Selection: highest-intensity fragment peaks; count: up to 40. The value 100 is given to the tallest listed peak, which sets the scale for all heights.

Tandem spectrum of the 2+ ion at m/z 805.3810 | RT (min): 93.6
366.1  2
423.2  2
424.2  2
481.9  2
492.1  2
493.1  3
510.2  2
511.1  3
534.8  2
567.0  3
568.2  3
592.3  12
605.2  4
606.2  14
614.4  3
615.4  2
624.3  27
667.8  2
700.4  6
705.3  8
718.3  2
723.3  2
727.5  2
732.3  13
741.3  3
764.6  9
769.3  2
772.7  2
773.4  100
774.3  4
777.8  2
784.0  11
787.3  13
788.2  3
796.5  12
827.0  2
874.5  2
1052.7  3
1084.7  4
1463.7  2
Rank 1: [TMT6plex]-RVEIM[Oxidation]EEDSEQ
Probability correct: 0.99
Chemical formula: C62[13C]4H109N16[15N]O27S
Error: -1.8 ppm
Bond coverage: 6 of 10
Organism: Rattus norvegicus
Neutral mass: 1608.747 Da
Assignments: b8(2+) 624.3, b10(2+) 732.3, precursor-18(2+) 796.5, b7(2+) 567.0, b3 614.4, b4 727.5, b10 1463.7, y6-18 718.3, b5 874.5

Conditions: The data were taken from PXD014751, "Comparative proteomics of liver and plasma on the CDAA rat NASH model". The origin of the sample is Rattus norvegicus. Conditions of this sample: strain: Han Wistar (RjHan:WI); time: 12 weeks on diet; diet: CDAA and CSAA animals mixed in one TMT plex. Proteins were subjected to digestion with trypsin. Which instrument and fragmentation? Orbitrap Fusion Lumos and CID. Expect fragment mass errors of up to 0.5 m/z.